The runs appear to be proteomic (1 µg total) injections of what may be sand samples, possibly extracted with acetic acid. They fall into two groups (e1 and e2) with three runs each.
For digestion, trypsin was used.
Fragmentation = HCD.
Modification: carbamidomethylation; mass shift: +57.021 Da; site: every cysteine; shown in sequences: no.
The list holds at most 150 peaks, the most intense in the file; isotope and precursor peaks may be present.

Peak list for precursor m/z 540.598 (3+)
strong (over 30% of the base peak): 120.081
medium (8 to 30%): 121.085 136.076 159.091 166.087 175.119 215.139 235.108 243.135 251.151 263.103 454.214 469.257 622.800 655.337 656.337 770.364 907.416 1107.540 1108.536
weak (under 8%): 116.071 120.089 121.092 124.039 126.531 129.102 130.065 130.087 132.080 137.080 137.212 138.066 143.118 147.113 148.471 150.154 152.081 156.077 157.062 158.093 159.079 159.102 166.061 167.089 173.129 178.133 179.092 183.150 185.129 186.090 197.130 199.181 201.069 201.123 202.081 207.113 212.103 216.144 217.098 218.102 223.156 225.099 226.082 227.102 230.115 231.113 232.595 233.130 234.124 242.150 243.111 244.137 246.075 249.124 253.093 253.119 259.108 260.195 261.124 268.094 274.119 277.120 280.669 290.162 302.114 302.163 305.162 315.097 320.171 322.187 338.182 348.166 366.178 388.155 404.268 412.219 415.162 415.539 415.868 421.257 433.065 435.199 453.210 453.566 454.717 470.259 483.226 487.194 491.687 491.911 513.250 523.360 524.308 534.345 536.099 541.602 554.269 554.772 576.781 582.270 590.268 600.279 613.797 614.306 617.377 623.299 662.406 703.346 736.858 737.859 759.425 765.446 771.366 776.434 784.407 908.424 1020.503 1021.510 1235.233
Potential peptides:
1. FDLHSIHDWFFR (0.99)
PTMs: none
Elemental formula: C79H102N20O18
Calculated mass: 1618.7681 Da
Explained intensity: 62%
Cleavages seen: 11 of 11
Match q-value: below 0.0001
Measured neutral mass: 1618.772 Da
Residues whose order the peaks leave open: none
Peak assignments: 120.081 imm F, 121.085 imm F 13C, 158.093 y1-NH3, 159.091 imm W, 173.129 SI-CO internal, 175.119 y1, 201.123 SI internal, 223.156 LH-CO internal, 225.099 HS internal, 235.108 a2, 251.151 LH internal, 253.093 HD internal, 263.103 b2, 274.119 DW-CO internal, 302.114 DW internal, 305.162 y2-NH3, 320.171 LHS-H2O internal, 322.187 y2, 338.182 LHS internal, 366.178 DLH internal, 415.539 y9+++, 453.210 DLHS internal, 454.214 y6++, 454.717 y6++ 13C, 469.257 y3, 470.259 y3 13C, 483.226 b8++, 513.250 b4, 554.269 y8++, 554.772 y8++ 13C, 582.270 b5-H2O, 600.279 b5, 613.797 y9-H2O++, 622.800 y9++, 623.299 y9++ 13C, 655.337 y4, 656.337 y4 13C, 736.858 y11++, 770.364 y5, 771.366 y5 13C, 907.416 y6, 908.424 y6 13C, 1020.503 y7, 1021.510 y7 13C, 1107.540 y8, 1108.536 y8 13C